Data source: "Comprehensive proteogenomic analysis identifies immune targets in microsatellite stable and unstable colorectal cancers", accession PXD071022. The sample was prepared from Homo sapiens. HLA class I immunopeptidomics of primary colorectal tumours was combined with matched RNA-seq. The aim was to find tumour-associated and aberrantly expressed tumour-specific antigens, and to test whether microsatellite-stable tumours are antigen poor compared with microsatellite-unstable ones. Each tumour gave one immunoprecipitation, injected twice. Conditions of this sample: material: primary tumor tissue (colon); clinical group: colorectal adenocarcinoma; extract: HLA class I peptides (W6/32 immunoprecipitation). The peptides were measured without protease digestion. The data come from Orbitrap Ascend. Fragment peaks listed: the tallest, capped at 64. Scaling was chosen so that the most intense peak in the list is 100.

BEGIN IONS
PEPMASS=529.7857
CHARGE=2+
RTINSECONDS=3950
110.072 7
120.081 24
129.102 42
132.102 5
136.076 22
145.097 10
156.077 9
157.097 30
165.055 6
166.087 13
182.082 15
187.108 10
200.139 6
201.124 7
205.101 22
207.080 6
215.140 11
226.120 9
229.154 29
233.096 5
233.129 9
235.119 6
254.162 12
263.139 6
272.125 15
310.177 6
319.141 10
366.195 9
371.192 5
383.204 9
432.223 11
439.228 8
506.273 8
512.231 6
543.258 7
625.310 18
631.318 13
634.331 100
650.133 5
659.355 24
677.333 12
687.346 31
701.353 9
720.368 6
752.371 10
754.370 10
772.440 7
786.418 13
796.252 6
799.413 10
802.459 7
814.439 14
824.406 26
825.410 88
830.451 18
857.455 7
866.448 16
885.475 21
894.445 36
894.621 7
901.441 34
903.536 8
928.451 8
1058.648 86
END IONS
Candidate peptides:
1. ATNLVQLYH [probable, 90%]
PTMs: none | Calculated mass: 1057.5556 Da | Bond coverage: 5 of 8 | Species: Homo sapiens | Observed mass: 1057.557 Da | Residues the ladder does not order: A1-N3, V5-Q6
Peak assignments: imm(H) = 110.072 | imm(Y) = 136.076 | a2 = 145.097 | y1 = 156.077 | y2 = 319.141 | y3 = 432.223 | y4-NH3 = 543.258 | y5 = 659.355 | y6 = 772.440 | b8-H2O = 885.475